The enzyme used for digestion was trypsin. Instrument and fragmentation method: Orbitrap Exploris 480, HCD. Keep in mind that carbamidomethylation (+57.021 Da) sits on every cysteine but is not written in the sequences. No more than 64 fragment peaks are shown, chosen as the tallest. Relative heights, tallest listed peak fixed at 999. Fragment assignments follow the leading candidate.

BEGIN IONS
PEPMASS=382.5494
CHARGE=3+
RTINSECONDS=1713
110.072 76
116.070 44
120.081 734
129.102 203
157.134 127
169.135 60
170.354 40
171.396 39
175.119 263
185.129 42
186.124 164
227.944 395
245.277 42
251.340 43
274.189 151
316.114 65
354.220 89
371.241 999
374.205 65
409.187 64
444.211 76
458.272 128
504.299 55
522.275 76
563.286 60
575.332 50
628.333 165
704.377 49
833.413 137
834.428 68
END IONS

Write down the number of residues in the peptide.
The peptide is 10 residues long.

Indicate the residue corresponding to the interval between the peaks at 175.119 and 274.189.
The distance between the peaks is 99.070, which fits the residue mass of valine (V), 99.068.

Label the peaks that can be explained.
[(120.081, "imm F"), (157.134, "a2"), (175.119, "y1"), (185.129, "b2"), (186.124, "y3++"), (274.189, "y2"), (316.114, "int(EEG)"), (354.220, "y3-NH3"), (371.241, "y3"), (444.211, "int(KEEG)"), (575.332, "y5"), (628.333, "b6"), (704.377, "y6"), (833.413, "y7")]

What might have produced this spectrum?
1) ALKEEGFPVR (high)

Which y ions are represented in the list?
y1, y2, y3, y5, y6 and y7.

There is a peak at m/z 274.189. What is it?
m/z: 274.189 | Ion: y2 | Description: the last 2 residues (VR), charge 1+